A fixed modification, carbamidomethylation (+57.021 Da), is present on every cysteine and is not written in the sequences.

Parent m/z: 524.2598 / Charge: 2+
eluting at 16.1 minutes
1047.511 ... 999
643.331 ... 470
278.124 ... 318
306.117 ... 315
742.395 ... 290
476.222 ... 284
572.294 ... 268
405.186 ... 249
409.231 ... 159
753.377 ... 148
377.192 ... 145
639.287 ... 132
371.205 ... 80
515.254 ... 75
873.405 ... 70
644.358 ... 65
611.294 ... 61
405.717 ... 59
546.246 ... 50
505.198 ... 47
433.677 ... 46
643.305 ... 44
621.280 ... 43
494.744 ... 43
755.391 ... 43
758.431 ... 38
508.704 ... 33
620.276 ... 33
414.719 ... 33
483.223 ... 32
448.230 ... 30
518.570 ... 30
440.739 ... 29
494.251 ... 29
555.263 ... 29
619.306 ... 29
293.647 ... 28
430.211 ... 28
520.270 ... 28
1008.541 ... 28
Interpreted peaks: 409.231 -> y3; 572.294 -> y4; 643.331 -> y5; 742.395 -> y6; 306.117 -> b3; 405.186 -> b4; 476.222 -> b5; 639.287 -> b6; 873.405 -> b8; 555.263 -> y4-NH3; 621.280 -> b6-H2O; 278.124 -> a3; 377.192 -> a4; 448.230 -> a5; 611.294 -> a6; 515.254 -> p-H2O++; 1047.511 -> p
Candidate peptides:
1. [Gln->pyro-Glu]-QGHVAYPHR (prob. 99%)
Modified residues: cyclisation to pyroglutamate on the N-terminus
Theoretical neutral mass: 1046.5046 Da
Precursor error: +0.4 ppm
Share of listed intensity explained: 79%
Bond coverage: 5 of 8
From protein: Succinyl-diaminopimelate desuccinylase (dapE, B8GYE7)
Protein's organism: Caulobacter vibrioides
Neutral mass: 1046.505 Da

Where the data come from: Sample from Caulobacter vibrioides NA1000. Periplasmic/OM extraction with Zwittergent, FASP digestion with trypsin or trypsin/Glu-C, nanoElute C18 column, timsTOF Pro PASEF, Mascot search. Experimental condition: strain: NA1000; medium: PYE. Digest: trypsin. The data come from timsTOF Pro.